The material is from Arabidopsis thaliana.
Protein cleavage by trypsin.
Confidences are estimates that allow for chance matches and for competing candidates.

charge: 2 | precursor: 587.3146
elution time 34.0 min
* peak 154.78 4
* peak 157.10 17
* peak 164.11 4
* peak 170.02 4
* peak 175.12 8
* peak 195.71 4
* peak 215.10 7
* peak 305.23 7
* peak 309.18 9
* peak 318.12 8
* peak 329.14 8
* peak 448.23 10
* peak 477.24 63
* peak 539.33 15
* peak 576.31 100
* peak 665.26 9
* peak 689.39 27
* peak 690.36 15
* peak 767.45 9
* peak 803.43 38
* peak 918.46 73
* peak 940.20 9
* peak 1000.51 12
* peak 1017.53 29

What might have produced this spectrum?
GVVDNLVSNTR
Confidence in the match: almost certain

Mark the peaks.
- y5, 576.31
- y8, 918.46
- y4, 477.24
- y7, 803.43
- y9, 1017.53
- y6, 689.39
- b2, 157.10
- y9-17, 1000.51
- y1, 175.12
- internal VDN, 329.14
- internal VD, 215.10

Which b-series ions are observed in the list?
b2.

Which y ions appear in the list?
y1, y4, y5, y6, y7, y8 and y9.

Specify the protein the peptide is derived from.
Membrane-associated protein VIPP1, chloroplastic (VIPP1, O80796), residues 184 to 194 (other genes whose proteins hold it: 5).

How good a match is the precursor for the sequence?
With a calculated m/z of 587.3148, the error comes to -0.3 ppm.